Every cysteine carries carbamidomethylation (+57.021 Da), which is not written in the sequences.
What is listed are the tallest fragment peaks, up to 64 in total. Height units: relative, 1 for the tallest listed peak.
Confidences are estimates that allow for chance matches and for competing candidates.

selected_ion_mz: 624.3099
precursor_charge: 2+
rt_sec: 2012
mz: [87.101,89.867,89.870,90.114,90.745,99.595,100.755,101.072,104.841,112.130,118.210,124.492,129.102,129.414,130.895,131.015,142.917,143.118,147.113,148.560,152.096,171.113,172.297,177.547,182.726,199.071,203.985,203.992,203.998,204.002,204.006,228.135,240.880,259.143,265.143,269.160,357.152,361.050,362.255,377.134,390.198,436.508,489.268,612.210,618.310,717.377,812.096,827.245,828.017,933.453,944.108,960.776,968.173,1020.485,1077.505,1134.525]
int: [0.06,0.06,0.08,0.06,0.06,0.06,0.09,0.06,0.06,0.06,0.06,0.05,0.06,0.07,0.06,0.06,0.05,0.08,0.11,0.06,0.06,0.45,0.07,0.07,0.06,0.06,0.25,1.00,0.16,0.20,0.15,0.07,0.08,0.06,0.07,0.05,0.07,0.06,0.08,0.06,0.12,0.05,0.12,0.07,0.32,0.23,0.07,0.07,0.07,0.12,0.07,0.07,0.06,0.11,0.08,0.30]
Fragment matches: b(2)+ at 171.11, y(5)+ at 618.31, y(11)+ at 1134.53, y(6)+ at 717.38, y(4)+ at 489.27, y(3)+ at 390.20, y(8)+ at 933.45, y(1)+ at 147.11, y(9)+ at 1020.49, y(10)+ at 1077.51, a(2)+ at 143.12, b(3)+ at 228.14, y(1)-H2O+ at 129.10
Likeliest peptide: IGGSSEVEVNEK 0.99
Mods: none
Chemical formula: C51H86N14O22
Monoisotopic mass: 1246.6041 Da
Precursor mass error: +0.9 ppm
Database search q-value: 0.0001
Residues whose order the peaks leave open: S5-E6, N10-E11

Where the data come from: The peptides come from proteins digested with trypsin. Instrument for these spectra: Q Exactive.